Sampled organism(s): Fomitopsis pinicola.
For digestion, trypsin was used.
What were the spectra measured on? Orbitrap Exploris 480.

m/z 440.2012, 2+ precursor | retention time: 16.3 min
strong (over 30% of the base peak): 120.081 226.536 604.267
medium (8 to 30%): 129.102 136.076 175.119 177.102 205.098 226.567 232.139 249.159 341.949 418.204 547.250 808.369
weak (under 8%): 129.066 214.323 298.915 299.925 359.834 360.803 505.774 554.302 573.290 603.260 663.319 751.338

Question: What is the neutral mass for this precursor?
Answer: 878.388 Da, which is the difference m/z − 1.00728 multiplied by 2.

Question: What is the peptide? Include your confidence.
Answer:
* AGFGEGEGR	0.99

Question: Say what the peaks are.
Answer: 120.081 -> immonium F, 129.066 -> b2, 175.119 -> y1, 177.102 -> int(GF-CO), 205.098 -> int(GF), 232.139 -> y2, 418.204 -> y4, 547.250 -> y5, 604.267 -> y6, 751.338 -> y7, 808.369 -> y8

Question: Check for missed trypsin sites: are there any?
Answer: Missed sites: 0.

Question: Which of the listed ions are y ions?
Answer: y1, y2, y4, y5, y6, y7 and y8.

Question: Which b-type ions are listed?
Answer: b2.

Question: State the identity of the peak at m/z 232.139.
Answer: Peak at m/z 232.139, assigned y2: the last 2 residues (GR), charge 1+.